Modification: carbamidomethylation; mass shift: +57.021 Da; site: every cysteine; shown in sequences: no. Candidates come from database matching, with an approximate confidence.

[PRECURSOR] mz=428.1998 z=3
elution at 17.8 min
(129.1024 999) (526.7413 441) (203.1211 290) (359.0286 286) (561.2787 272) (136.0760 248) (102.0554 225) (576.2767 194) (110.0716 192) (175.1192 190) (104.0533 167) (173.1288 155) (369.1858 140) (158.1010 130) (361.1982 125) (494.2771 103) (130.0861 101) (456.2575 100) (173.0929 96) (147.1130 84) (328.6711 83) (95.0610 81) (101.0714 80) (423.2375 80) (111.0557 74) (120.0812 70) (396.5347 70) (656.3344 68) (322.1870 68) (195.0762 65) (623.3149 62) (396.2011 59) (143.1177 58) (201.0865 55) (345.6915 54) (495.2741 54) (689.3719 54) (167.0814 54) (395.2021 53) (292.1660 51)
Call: MVAEDNERYR
Match probability: 99%
Protein: Dystonin (DST, Q03001)
Species: Homo sapiens
Neutral mass: 1281.578 Da
Interpreted peaks:
ion	m/z
E immonium	102.0554
M immonium	104.0533
Y immonium	136.0760
y1+	175.1192
a2+	203.1211
y5++	369.1858
y3+	494.2771
y8++	526.7413
y9++	576.2767
y4+	623.3149

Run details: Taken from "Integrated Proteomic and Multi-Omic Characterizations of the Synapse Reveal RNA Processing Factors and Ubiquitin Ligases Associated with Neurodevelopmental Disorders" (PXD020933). The study's record names Homo sapiens and Mus musculus. Cleavage enzyme: trypsin. Note that the data were acquired on Q Exactive with HCD fragmentation.